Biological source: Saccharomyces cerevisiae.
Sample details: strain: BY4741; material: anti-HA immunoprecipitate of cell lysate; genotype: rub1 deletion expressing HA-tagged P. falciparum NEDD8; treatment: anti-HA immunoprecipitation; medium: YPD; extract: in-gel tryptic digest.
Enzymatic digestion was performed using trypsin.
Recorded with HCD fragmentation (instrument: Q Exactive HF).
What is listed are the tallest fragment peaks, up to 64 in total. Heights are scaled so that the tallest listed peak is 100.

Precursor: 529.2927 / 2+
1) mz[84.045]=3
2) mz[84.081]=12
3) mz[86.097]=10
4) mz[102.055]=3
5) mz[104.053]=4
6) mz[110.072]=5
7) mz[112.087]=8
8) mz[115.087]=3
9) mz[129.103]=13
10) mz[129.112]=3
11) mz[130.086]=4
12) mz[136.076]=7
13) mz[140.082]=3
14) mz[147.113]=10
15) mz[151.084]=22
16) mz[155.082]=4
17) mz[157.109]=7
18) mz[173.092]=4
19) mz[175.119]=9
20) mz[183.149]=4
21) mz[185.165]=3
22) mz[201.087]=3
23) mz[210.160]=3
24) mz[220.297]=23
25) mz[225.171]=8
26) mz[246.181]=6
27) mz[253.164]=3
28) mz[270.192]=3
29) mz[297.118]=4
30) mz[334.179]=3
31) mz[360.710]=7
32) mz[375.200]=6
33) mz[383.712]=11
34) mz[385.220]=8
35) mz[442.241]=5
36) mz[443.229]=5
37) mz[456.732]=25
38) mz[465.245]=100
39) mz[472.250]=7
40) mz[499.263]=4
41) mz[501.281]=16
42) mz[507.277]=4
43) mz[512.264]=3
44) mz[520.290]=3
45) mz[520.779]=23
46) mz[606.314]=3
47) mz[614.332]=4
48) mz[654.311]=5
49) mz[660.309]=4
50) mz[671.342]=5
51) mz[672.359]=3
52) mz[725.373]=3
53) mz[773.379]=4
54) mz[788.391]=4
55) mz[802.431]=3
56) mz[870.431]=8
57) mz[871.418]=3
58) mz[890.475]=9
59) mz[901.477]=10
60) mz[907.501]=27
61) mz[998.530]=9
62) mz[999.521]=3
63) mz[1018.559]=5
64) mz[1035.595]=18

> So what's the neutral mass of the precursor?
Mass (neutral) 1056.571 Da, computed as (m/z − 1.00728) × 2.

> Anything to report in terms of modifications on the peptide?
No, none to report.

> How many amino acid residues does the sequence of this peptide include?
It has 8 residues.

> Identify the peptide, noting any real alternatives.
RISDLYYK (fairly high, 90%)

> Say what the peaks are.
147.113	y1
788.391	y6
901.477	y7
270.192	b2
472.250	b4
129.103	y1-18
130.086	y1-17
253.164	b2-17
129.112	a1
520.290	precursor-18^2
520.779	precursor-17^2
84.081	immonium K-17
86.097	immonium L/I
112.087	immonium R-17
136.076	immonium Y